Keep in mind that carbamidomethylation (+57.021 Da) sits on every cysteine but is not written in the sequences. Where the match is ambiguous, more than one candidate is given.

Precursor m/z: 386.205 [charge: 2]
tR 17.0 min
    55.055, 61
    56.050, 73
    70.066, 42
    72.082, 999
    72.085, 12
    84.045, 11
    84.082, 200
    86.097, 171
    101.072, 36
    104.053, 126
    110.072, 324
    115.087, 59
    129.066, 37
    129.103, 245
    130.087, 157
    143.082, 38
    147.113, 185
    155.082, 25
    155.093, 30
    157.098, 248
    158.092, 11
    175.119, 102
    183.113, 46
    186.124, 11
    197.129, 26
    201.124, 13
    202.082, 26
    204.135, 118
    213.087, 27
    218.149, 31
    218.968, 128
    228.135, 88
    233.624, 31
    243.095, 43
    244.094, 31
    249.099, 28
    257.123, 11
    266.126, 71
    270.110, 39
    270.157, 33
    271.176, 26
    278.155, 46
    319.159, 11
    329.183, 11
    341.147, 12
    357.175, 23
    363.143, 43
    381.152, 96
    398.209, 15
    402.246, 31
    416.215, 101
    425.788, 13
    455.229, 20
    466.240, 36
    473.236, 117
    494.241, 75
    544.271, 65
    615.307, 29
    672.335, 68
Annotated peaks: 72.082 [immonium V], 157.098 [b2], 129.103 [a2], 84.082 [immonium K-NH3], 147.113 [y1], 130.087 [y1-NH3], 204.135 [y2], 473.236 [y5], 416.215 [y4], 228.135 [b3], 672.335 [y8], 544.271 [y6], 115.087 [int. AA-CO], 70.066 [immonium P], 270.110 [int. GPD], 143.082 [int. AA], 129.066 [int. GA], 101.072 [int. GA-CO], 615.307 [y7], 213.087 [int. PD], 155.082 [int. GP], 455.229 [y5-H2O], 398.209 [y4-H2O], 341.147 [int. AGPD], 257.123 [int. GAAG], 186.124 [y2-H2O], 319.159 [y3]
Proposed sequence: VGAAGPDGK
How sure: 0.99
Mods: none
Chemical formula: C32H54N10O12
Intensity explained: 62%
Cleavages seen: 8 of 8

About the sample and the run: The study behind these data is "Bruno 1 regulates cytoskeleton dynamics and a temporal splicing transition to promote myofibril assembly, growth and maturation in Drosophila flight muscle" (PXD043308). Sample organism: Drosophila melanogaster. Recorded for this sample: material: flight muscle. Peptides were generated by digestion with trypsin. Fragmentation by HCD; spectra measured on Q Exactive HF.